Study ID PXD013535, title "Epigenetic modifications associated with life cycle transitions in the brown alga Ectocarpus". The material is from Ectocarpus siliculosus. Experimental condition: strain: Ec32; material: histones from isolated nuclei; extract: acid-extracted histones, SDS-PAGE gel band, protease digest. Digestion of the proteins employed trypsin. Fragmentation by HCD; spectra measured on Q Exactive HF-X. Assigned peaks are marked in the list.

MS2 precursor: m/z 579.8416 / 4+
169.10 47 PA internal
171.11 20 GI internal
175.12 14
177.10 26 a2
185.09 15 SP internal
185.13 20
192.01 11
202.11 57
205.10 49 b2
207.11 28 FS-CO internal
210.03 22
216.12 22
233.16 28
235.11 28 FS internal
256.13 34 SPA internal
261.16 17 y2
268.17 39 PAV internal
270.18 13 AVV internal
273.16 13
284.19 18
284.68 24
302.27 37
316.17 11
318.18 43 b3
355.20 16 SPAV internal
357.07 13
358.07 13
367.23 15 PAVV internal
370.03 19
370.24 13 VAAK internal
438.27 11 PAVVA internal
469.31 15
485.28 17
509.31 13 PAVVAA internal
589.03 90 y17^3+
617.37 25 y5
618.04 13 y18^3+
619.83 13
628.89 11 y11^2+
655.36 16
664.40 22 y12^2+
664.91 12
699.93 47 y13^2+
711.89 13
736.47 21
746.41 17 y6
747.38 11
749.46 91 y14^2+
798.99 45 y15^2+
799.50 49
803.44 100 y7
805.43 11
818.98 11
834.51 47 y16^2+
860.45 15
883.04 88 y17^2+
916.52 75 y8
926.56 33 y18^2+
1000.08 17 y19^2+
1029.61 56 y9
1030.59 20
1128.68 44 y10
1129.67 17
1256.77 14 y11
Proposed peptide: FGIFSPAVVAAKVILGESRLNK (confidence 99%)
Modified residues: none | Monoisotopic mass: 2315.3365 Da | Precursor mass error: +0.3 ppm | Explained intensity: 69% | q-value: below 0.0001 | Taxon: Ectocarpus siliculosus | Measured neutral mass: 2315.337 Da